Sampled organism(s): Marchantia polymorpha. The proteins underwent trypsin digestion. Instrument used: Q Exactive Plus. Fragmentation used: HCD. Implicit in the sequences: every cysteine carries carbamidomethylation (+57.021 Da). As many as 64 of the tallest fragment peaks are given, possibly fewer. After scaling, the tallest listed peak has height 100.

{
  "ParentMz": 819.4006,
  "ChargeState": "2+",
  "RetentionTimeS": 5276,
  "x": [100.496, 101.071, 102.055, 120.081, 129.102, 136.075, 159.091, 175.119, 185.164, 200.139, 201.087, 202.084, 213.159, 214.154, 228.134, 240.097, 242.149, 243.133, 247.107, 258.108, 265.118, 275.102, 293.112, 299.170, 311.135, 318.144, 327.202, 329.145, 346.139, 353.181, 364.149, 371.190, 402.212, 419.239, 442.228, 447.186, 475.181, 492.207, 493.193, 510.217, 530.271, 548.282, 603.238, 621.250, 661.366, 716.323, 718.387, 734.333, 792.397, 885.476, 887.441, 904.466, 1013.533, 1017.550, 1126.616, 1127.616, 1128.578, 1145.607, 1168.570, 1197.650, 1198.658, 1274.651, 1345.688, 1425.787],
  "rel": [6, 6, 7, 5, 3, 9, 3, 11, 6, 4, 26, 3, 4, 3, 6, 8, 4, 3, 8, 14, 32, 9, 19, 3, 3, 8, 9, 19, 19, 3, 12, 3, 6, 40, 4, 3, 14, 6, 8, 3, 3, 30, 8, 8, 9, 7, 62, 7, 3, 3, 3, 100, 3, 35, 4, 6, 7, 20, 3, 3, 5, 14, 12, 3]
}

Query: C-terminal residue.
R, arginine.

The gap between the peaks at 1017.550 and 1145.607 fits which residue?
The gap equals 128.057 and corresponds to glutamine (Q), which has a residue mass of 128.059.

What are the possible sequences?
EYAEQIWGIEPFR
Estimated probability: 0.99

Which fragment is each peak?
y1 = 175.119 | y3 = 419.239 | y4 = 548.282 | y5 = 661.366 | y6 = 718.387 | y7 = 904.466 | y8 = 1017.550 | y9 = 1145.607 | y10 = 1274.651 | y11 = 1345.688 | b2 = 293.112 | b3 = 364.149 | b4 = 493.193 | b5 = 621.250 | b6 = 734.333 | y3-NH3 = 402.212 | y4-H2O = 530.271 | y7-NH3 = 887.441 | y9-NH3 = 1128.578 | b2-H2O = 275.102 | b3-H2O = 346.139 | b4-H2O = 475.181 | b5-H2O = 603.238 | b6-H2O = 716.323 | a1 = 102.055 | a2 = 265.118 | int AE = 201.087 | int QI-CO = 214.154 | int EQ-H2O = 240.097 | int QI = 242.149 | int IE = 243.133 | int EQ = 258.108 | int AEQ-H2O = 311.135 | int AEQ = 329.145 | int EQI-H2O = 353.181 | int EQI = 371.190 | int AEQI = 442.228 | int YAEQ = 492.207 | Imm-Q = 101.071 | Imm-F = 120.081 | Imm-Y = 136.075 | Imm-W = 159.091

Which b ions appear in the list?
b2, b3, b4, b5 and b6.

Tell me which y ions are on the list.
y1, y3, y4, y5, y6, y7, y8, y9, y10 and y11.